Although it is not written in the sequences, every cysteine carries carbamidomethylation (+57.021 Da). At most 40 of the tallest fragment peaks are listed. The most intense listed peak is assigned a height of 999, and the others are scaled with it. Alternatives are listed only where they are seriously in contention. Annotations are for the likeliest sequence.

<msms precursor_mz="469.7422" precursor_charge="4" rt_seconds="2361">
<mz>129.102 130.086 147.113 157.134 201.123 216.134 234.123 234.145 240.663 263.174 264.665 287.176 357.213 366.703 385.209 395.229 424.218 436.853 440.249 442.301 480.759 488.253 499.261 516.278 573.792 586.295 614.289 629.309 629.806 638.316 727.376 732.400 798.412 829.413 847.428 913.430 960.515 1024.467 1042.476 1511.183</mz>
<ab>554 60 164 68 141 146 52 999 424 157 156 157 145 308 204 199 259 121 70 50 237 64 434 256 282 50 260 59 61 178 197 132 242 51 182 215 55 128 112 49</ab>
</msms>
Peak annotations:
ion	m/z
y1 +K	147.113
y2 +S	234.145
y6	732.400
y6^2	366.703
y7 +D	847.428
y7^2	424.218
y8 +I	960.515
y8^2	480.759
y9^2 +A	516.278
y10^2 +D	573.792
y11^2 +E	638.316
b3 +IKD	357.213
b11^2	629.806
y1-H2O	129.102
y1-NH3	130.086
y2-H2O	216.134
y7-H2O	829.413
y11-H2O^2	629.309
internal KDIM	488.253
internal IDNR	499.261
Candidates, best first:
* IKDIMEDAIDNRLDSK: confident
Modifications: none; Error: -0.6 ppm; Backbone bonds with an ion: 10 of 15; Protein: Syntaxin-binding protein 3 (STXBP3, O00186); Residues: 478-493; Protein's organism: Homo sapiens; Order taken from the database: I1-D3, I4-M5, R12-D14

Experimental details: Species: Homo sapiens. MS2 fragmentation method: HCD.